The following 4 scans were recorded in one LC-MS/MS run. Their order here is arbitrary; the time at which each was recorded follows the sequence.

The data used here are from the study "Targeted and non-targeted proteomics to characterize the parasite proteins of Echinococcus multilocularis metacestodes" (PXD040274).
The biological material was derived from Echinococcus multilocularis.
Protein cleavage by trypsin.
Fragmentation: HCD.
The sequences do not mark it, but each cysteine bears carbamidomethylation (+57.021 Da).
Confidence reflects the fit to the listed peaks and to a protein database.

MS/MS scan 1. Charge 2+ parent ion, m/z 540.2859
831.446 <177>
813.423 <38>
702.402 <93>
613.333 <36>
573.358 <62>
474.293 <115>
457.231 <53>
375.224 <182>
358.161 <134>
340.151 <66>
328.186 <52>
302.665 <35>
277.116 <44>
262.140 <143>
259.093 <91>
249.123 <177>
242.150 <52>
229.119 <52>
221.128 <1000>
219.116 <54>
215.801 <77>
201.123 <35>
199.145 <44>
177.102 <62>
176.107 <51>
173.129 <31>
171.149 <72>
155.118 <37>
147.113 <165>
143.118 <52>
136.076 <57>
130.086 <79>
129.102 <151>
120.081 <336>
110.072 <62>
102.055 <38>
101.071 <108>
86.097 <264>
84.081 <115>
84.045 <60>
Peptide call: TFEEVVLDK, very strong, 99%
Ion assignments:
147.11 → y1
262.14 → y2
375.22 → y3
474.29 → y4
573.36 → y5
702.40 → y6
831.45 → y7
249.12 → b2
129.10 → y1-H2O
130.09 → y1-NH3
221.13 → a2
171.15 → int VV-CO
199.15 → int VV
201.12 → int EV-CO
229.12 → int EV
259.09 → int EE
277.12 → int FE
328.19 → int EVV
340.15 → int EEV-H2O
358.16 → int EEV
457.23 → int EEVV
84.05 → imm E-H2O
84.08 → imm K-NH3
86.10 → imm L/I
102.06 → imm E
120.08 → imm F
Recorded at 28.6 min

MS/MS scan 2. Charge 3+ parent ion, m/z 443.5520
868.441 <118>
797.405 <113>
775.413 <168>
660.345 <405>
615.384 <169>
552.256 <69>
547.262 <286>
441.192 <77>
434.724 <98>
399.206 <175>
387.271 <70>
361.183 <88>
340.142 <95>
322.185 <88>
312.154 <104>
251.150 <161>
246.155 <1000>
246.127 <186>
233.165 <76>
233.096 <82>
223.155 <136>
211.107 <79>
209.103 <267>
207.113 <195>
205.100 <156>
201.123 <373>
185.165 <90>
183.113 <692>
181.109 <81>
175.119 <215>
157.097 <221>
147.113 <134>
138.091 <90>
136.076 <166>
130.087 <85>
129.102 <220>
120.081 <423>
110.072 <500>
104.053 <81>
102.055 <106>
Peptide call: EVTMAHLWDAR, very strong, 99%
Ion assignments:
175.12 → y1
246.16 → y2
361.18 → y3
547.26 → y4
660.35 → y5
797.41 → y6
399.21 → y6 2+
868.44 → y7
434.72 → y7 2+
211.11 → b2-H2O
312.15 → b3-H2O
102.06 → a1
201.12 → a2
181.11 → int AH-CO
205.10 → int TM-CO
209.10 → int AH
223.16 → int HL-CO
233.10 → int TM
251.15 → int HL
322.19 → int AHL
340.14 → int MAH
441.19 → int TMAH
552.26 → int HLWD
104.05 → imm M
110.07 → imm H
Recorded at 30.6 min

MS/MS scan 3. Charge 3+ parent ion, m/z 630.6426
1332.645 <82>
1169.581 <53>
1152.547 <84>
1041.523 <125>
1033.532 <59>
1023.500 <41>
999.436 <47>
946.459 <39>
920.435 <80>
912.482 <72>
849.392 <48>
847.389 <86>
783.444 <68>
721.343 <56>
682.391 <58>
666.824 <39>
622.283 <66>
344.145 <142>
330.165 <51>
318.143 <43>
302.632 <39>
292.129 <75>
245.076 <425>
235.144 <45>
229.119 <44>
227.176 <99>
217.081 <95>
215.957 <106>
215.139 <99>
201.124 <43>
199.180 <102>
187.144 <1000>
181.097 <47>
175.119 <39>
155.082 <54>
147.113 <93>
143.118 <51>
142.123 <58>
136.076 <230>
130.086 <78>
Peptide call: TIDEVYQEETGHDLIK, very strong, 99%
Ion assignments:
147.11 → y1
187.14 → y3 2+
682.39 → y6
783.44 → y7
912.48 → y8
1041.52 → y9
1169.58 → y10
1332.65 → y11
666.82 → y11 2+
215.14 → b2
330.17 → b3
721.34 → b6
849.39 → b7
130.09 → y1-NH3
1023.50 → y9-H2O
1152.55 → y10-NH3
199.18 → int LI-CO
201.12 → int ID-CO
217.08 → int DE-CO
227.18 → int LI
229.12 → int ID
245.08 → int DE
292.13 → int YQ
344.15 → int DEV
136.08 → imm Y
Recorded at 29.7 min

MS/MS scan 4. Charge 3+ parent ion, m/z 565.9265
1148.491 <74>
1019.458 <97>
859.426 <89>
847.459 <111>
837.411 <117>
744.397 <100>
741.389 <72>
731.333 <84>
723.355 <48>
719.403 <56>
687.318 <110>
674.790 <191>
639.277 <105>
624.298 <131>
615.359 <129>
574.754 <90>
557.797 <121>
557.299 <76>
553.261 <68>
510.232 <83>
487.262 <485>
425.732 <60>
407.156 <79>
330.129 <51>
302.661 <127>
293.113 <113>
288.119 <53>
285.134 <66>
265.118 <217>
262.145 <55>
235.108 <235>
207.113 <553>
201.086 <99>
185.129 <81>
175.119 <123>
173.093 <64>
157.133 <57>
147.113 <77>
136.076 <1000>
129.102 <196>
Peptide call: AYIAEECDEKPQSR, very strong, 99%
Ion assignments:
175.12 → y1
487.26 → y4
615.36 → y5
744.40 → y6
859.43 → y7
1019.46 → y8
510.23 → y8 2+
1148.49 → y9
574.75 → y9 2+
639.28 → y10 2+
674.79 → y11 2+
731.33 → y12 2+
235.11 → b2
207.11 → a2
157.13 → int IA-CO
173.09 → int AE-CO
185.13 → int IA
201.09 → int AE
330.13 → int AEE
136.08 → imm Y
Recorded at 17.5 min